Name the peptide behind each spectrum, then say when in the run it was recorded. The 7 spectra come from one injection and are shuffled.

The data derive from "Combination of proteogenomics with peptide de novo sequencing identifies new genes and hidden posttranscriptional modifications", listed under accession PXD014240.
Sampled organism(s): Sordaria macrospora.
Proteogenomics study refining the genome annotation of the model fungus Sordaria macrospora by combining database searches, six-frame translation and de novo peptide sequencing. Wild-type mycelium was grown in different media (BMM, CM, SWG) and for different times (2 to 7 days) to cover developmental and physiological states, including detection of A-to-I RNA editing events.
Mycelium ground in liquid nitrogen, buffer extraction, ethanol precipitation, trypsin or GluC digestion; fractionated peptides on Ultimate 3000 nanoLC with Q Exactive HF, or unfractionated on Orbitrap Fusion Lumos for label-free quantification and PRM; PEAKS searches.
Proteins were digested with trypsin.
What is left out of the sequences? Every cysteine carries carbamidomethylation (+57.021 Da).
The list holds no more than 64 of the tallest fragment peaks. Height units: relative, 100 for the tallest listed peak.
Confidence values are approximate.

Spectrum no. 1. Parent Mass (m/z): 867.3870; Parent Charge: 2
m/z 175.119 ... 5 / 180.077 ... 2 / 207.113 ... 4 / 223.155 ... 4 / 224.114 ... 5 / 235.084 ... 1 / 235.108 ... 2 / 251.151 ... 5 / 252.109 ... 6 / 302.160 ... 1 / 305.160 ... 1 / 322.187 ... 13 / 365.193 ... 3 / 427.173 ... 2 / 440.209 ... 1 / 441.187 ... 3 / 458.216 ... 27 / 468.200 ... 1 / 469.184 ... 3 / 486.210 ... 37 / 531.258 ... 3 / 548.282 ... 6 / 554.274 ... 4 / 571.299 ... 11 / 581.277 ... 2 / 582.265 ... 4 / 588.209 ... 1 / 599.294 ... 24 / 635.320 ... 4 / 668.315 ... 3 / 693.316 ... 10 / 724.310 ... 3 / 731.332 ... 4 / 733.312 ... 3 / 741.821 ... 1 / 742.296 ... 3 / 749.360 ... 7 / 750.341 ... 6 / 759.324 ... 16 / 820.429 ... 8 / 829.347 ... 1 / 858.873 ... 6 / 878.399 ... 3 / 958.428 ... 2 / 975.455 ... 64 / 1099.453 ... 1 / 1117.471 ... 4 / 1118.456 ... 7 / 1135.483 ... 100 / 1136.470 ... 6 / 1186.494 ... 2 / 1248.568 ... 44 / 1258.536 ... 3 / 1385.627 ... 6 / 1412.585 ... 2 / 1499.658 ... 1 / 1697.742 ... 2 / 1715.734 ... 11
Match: SFNHICPENSPEFR, probability 0.99
Assignments:
1135.483  y9
975.455  y8
1248.568  y10
486.210  b4
458.216  a4
599.294  b5
759.324  b6
322.187  y2
571.299  a5
693.316  y11^2+
749.360  y6
1118.456  y9-17
750.341  y12^2+
858.873  precursor-17^2+
1385.627  y11
548.282  y4
252.109  internal-NH
175.119  y1
251.151  internal-HI
224.114  internal-NH-28
207.113  a2
223.155  internal-HI-28
635.320  y5
1117.471  y9-18
582.265  b5-17
731.332  a6
878.399  y7
469.184  b4-17
742.296  b6-17
365.193  internal-NHI
531.258  y4-17
1186.494  b10
1412.585  b12
235.108  b2
958.428  y8-17
581.277  b5-18
305.160  y2-17
1099.453  b9
468.200  b4-18
741.821  y12-17^2+
1499.658  y12
RT: 32.4 min

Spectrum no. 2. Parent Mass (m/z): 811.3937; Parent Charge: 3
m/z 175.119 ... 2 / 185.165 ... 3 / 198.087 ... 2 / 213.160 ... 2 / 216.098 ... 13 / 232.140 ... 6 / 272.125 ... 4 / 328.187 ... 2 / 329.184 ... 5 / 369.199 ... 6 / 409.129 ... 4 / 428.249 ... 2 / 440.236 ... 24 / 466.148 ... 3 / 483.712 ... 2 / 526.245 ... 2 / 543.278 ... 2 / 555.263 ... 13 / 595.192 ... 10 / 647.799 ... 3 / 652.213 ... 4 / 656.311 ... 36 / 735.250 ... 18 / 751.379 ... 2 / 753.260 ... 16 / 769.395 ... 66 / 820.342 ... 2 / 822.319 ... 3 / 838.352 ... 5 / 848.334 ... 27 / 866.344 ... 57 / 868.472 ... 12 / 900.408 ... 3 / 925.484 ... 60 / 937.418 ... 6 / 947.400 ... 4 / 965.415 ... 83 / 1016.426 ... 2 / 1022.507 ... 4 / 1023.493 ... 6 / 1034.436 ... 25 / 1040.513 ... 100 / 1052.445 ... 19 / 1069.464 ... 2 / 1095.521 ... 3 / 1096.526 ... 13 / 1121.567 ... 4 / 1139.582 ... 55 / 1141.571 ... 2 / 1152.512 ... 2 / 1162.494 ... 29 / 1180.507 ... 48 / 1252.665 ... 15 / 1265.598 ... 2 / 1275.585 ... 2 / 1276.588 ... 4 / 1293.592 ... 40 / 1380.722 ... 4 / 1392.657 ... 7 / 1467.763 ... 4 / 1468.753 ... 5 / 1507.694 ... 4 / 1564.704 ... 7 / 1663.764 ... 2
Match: (pyro)-QCHGEGTLVSQLVDGVLTDAHGR, probability 0.99
Assignments:
1040.513  y10
965.415  b9
769.395  y7
925.484  y9
866.344  b8
1139.582  y11
1180.507  b11
1293.592  b12
656.311  y6
1162.494  b11-18
848.334  b8-18
1034.436  b10-18
440.236  y4
1052.445  b10
735.250  b7-18
753.260  b7
1252.665  y12
555.263  y5
216.098  internal-SQ
595.192  b5
1564.704  b15
1392.657  b13
1023.493  y10-17
937.418  a9
232.140  y2
369.199  y3
329.184  internal-SQL
838.352  a8
1468.753  y14 13C
409.129  b3
652.213  b6
1121.567  y11-18
272.125  internal-VDG
1507.694  b14
1380.722  y13
1022.507  y10-18
947.400  b9-18
1467.763  y14
466.148  b4
185.165  internal-LV-28
1663.764  b16
428.249  internal-LVSQ
213.160  internal-LV
751.379  y7-18
1265.598  a12
175.119  y1
328.187  internal-LVD
1152.512  a11
198.087  internal-SQ-18
1275.585  b12-18
RT: 81.4 min

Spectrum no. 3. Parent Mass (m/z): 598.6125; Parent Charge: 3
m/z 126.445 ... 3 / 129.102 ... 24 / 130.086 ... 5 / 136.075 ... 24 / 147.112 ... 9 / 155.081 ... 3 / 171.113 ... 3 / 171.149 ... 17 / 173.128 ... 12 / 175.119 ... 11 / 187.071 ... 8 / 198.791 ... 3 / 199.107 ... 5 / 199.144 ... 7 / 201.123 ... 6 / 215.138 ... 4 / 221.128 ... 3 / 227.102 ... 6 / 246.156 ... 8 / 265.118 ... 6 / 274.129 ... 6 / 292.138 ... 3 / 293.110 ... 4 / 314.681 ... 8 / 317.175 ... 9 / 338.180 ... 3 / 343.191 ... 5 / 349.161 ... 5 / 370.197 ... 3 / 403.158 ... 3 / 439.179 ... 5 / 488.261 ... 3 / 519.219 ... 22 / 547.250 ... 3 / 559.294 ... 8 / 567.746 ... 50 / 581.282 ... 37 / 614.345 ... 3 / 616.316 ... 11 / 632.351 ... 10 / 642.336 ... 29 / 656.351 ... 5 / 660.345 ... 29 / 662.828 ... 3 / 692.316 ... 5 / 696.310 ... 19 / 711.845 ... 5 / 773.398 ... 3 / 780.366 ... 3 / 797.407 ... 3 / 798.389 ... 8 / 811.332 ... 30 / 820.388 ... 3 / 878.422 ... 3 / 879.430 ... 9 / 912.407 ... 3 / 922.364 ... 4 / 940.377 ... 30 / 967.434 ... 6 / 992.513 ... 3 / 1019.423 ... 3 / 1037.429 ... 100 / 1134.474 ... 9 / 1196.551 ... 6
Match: GPHGPLTPPEDDGWYR, probability 0.99
Assignments:
1037.429  y8
567.746  y9^2+
581.282  y4
811.332  y6
940.377  y7
660.345  b7
642.336  b7-18
136.075  Y immonium
519.219  y8^2+
696.310  y5
175.119  y1
632.351  a7
1134.474  y9
559.294  b6
274.129  b3-18
227.102  internal-PE
349.161  b4
199.107  internal-TP
439.179  internal-PPED
215.138  internal-LT
922.364  y7-18
547.250  y14^3+
1019.423  y8-18
292.138  b3
338.180  y2
370.197  b8-18^2+
171.113  internal-TP-28
155.081  b2
RT: 43.1 min

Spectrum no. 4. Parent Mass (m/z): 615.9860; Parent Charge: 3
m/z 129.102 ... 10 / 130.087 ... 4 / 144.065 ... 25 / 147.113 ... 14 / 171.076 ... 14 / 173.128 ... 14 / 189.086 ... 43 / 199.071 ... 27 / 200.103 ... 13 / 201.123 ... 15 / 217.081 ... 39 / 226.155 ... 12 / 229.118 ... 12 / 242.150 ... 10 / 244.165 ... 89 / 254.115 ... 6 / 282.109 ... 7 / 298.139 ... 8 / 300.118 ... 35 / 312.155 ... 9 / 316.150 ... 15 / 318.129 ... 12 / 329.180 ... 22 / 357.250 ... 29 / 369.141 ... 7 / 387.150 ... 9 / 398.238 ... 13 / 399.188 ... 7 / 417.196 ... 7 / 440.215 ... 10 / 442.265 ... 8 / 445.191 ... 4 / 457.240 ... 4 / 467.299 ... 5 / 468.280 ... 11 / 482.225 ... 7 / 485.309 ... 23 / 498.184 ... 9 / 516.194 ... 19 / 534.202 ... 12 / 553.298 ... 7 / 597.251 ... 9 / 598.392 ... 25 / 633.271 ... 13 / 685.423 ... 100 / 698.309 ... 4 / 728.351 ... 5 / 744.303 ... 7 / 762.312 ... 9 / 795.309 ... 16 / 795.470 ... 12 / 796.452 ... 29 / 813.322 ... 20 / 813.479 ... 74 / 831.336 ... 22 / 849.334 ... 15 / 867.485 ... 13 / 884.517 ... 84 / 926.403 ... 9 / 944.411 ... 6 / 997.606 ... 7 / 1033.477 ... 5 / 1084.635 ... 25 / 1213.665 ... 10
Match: DTTSEVESLAQSIQLPK, probability 0.99
Assignments:
685.423  y6
244.165  y2
884.517  y8
813.479  y7
189.086  a2
217.081  b2
300.118  b3-18
357.250  y3
796.452  y7-17
199.071  b2-18
598.392  y5
1084.635  y10
485.309  y4
831.336  b8-18
329.180  internal-QSI
516.194  b5-18
201.123  internal-SL
316.150  internal-SEV
849.334  b8
173.128  internal-SL-28
147.113  y1
398.238  y7-18^2+
200.103  internal-AQ
867.485  y8-17
633.271  b6
226.155  y2-18
229.118  internal-EV
795.470  y7-18
534.202  b5
318.129  b3
468.280  y4-17
242.150  internal-IQ
129.102  y1-18
1213.665  y11
762.312  b7
387.150  b4-18
442.265  internal-SIQL
298.139  internal-SEV-18
417.196  internal-TSEV
744.303  b7-18
997.606  y9
944.411  b9-18
1033.477  b10
467.299  y4-18
457.240  internal-QSIQ
445.191  internal-SEVE
130.087  y1-17
RT: 83.5 min

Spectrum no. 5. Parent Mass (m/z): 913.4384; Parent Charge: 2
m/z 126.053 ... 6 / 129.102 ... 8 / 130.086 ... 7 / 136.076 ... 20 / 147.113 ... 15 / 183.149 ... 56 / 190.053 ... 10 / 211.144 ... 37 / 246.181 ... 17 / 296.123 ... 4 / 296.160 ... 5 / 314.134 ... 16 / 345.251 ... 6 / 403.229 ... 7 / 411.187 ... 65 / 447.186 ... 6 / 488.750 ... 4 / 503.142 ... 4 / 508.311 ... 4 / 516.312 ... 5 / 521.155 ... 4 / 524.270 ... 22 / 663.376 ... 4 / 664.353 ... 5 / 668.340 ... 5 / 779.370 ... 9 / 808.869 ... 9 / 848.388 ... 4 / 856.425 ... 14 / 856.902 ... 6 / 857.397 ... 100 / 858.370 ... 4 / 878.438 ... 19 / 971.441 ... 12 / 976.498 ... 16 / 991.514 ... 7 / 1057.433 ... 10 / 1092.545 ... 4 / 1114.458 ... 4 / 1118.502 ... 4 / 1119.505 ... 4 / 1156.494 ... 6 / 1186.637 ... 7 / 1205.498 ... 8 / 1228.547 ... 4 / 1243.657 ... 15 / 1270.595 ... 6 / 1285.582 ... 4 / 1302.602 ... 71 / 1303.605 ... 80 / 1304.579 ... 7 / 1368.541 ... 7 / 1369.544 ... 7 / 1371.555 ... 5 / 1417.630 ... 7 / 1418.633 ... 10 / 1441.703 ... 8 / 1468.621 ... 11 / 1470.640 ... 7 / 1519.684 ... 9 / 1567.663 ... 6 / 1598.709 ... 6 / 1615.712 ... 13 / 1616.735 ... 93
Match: LPPTDPSFDSTCYVVK, probability 0.99
Assignments:
1303.605  y11 13C
1302.602  y11
411.187  internal-PPTD
183.149  a2
211.144  b2
524.270  b5
136.076  Y immonium
246.181  y2
314.134  internal-PTD
147.113  y1
856.425  y7
1615.712  y14
971.441  y8
1418.633  y12 13C
129.102  y1-18
130.086  y1-17
1417.630  y12
856.902  y15^2+
345.251  y3
447.186  internal-DPSF
1598.709  y14-17
668.340  y5
296.160  internal-PPT
508.311  y4
848.388  y15-17^2+
1119.505  y9 13C
296.123  internal-PTD-18
1285.582  y11-17
1118.502  y9
RT: 57.2 min

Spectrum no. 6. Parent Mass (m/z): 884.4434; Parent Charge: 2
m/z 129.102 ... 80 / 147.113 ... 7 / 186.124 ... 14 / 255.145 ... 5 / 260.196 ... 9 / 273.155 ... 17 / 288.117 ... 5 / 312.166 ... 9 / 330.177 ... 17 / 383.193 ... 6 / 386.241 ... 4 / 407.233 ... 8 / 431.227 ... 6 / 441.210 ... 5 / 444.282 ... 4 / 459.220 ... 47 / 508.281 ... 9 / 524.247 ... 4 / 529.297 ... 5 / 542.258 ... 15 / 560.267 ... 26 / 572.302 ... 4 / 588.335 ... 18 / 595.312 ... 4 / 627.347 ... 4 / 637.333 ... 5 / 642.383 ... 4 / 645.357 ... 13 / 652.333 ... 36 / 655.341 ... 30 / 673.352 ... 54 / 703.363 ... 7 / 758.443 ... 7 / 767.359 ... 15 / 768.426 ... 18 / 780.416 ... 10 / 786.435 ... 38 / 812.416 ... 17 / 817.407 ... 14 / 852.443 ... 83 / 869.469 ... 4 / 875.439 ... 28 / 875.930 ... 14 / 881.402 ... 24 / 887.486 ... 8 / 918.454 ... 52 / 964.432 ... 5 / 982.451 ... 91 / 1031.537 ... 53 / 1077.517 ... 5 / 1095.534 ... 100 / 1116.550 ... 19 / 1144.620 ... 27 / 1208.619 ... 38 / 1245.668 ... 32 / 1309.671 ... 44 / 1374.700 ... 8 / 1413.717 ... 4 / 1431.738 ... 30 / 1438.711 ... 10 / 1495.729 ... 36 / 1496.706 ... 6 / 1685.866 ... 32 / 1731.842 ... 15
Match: SGKGETIITNDGSTM(ox)LK, probability 0.99
Assignments:
1095.534  y10
982.451  y9
852.443  precursor-64^2+
129.102  y1-18
673.352  b7
1031.537  y10-64
918.454  y9-64
459.220  b5
1309.671  y12
1208.619  y11
786.435  b8
652.333  y6
1495.729  y14
1245.668  y12-64
655.341  y12^2+
1431.738  y14-64
875.439  precursor-18^2+
1144.620  y11-64
560.267  b6
881.402  y8
1116.550  b11
768.426  b8-18
588.335  y6-64
330.177  b4
273.155  b3
812.416  y15^2+
767.359  y7
542.258  b6-18
817.407  y8-64
875.930  precursor-17^2+
186.124  internal-GK
645.357  a7
1438.711  y13
780.416  y15-64^2+
312.166  b4-18
508.281  y4
260.196  y2
887.486  b9
407.233  y3
758.443  a8
703.363  y7-64
147.113  y1
431.227  a5
441.210  y8^2+
964.432  y9-18
255.145  b3-18
1077.517  y10-18
288.117  internal-GET
595.312  y5
869.469  b9-18
444.282  y4-64
RT: 21.8 min

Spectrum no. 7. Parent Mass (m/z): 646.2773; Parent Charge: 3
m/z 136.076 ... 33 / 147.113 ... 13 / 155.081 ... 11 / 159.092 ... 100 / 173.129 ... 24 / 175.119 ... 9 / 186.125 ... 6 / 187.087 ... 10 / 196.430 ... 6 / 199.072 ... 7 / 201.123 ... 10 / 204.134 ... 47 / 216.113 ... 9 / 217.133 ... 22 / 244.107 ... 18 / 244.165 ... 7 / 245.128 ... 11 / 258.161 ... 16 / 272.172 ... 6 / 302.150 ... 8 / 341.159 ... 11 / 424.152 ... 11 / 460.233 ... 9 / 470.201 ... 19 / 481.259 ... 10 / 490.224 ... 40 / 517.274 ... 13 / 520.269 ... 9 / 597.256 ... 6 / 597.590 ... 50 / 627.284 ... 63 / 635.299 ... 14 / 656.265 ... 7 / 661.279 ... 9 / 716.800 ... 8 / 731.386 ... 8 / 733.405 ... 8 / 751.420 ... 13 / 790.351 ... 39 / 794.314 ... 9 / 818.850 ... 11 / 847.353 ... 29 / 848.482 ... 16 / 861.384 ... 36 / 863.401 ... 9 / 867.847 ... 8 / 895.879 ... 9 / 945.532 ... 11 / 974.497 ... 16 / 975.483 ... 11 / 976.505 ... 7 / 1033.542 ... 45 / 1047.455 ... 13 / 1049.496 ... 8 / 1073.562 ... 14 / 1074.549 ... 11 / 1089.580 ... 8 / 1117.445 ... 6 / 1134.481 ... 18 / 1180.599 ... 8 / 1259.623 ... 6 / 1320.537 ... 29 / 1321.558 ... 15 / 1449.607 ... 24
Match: FPGWEGESWAYHGNDGK, probability 0.99
Assignments:
159.092  W immonium
627.284  y6
204.134  y2
490.224  y5
790.351  y7
861.384  y8
136.076  Y immonium
1320.537  y12
1449.607  y13
217.133  a2
470.201  internal-PGWE
1134.481  y10
244.107  internal-GW
1047.455  y9
147.113  y1
155.081  internal-PG
245.128  b2
341.159  internal-PGW
895.879  b16^2+
216.113  internal-GW-28
302.150  b3
716.800  y13-17^2+
656.265  internal-PGWEGE
186.125  y2-18
597.256  y16^3+
RT: 51.3 min